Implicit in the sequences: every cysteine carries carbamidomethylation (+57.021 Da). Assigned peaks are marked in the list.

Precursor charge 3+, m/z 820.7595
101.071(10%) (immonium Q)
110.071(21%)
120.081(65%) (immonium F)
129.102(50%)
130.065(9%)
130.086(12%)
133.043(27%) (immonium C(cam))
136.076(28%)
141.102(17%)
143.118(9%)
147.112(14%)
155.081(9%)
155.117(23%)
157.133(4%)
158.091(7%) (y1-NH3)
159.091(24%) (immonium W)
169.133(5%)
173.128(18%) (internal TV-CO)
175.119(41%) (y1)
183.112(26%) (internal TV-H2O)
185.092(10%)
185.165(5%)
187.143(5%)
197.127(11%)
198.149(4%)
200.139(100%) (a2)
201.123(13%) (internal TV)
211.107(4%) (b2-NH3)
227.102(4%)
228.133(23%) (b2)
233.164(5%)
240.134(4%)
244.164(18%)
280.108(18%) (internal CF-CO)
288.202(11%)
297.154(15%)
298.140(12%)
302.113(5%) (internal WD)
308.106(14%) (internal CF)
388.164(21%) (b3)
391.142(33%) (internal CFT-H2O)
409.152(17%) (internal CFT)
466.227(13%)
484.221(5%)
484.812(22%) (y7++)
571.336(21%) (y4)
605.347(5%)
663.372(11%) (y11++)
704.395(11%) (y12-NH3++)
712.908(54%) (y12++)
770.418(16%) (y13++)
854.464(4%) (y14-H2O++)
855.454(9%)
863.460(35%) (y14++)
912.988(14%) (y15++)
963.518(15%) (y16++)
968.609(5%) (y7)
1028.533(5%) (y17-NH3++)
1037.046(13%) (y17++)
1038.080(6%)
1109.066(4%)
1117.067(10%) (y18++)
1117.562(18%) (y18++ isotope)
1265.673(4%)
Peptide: NICFTVWDVGGQDKIRPLWR
Probability: 65%
Other possibilities: NICFTVWDVGGQDRIRPLWK (35%)
Observed mass: 2459.257 Da

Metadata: Source species: Homo sapiens. Conditions of this sample: strain: HUVEC (primary human umbilical vein endothelial cells); material: endothelial cells; treatment: interleukin 1-beta; extract: cytoplasmic fraction; method: Q Exactive, data-dependent acquisition, label-free. Peptides were generated by digestion with trypsin. Fragmentation method: HCD.